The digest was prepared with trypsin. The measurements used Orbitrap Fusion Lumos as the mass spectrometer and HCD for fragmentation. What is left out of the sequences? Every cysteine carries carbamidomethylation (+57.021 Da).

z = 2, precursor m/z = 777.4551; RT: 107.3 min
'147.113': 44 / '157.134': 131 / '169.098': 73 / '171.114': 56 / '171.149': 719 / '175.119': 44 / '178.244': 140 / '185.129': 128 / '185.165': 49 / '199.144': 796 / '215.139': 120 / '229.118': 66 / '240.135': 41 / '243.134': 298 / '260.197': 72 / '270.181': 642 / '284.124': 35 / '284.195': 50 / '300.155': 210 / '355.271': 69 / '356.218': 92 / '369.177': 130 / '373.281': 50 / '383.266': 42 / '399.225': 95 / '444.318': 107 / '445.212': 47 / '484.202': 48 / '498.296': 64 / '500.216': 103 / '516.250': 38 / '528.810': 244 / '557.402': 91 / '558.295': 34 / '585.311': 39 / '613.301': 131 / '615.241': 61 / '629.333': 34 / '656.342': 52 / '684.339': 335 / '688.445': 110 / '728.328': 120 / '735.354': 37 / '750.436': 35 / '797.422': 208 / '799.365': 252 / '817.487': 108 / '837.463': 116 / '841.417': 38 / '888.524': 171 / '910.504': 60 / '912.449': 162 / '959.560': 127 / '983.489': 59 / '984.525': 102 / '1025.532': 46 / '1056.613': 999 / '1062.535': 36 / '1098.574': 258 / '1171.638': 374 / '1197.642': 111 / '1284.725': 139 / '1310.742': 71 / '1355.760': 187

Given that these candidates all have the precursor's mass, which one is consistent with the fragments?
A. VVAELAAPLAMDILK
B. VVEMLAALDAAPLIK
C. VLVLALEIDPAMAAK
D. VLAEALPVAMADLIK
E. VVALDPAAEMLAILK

E - VVALDPAAEMLAILK. Matched ions (b and y): 8 for A, 5 for B, 1 for C, 4 for D and 18 for E.

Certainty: high
Identified fragments:
- 1056.613: y10
- 199.144: b2
- 171.149: a2
- 270.181: b3
- 1171.638: y11
- 528.810: y10++
- 300.155: int(ALD)
- 1355.760: y13
- 888.524: y8
- 1284.725: y12
- 157.134: int(AL-CO)
- 613.301: int(PAAEML)
- 369.177: int(PAAE)
- 185.129: int(AL)
- 959.560: y9
- 688.445: y6
- 817.487: y7
- 444.318: y4
- 500.216: int(PAAEM)
- 399.225: int(VALD)
- 557.402: y5
- 169.098: int(PA)
- 260.197: y2
- 355.271: y3-H2O
- 229.118: int(LD)
- 498.296: b5
- 171.114: int(VA)
- 284.195: int(VAL)
- 373.281: y3
- 445.212: int(AEML)
- 147.113: y1
- 383.266: b4
- 240.135: int(PAA)
- 284.124: int(DPA)
Another precursor seems to contribute: IELVNFSYLWLR, 2+, precursor 776.93. Ions: y1 175.119, b2 243.134, b3 356.218, y6 837.463, y7 984.525, y8 1098.574, y9 1197.642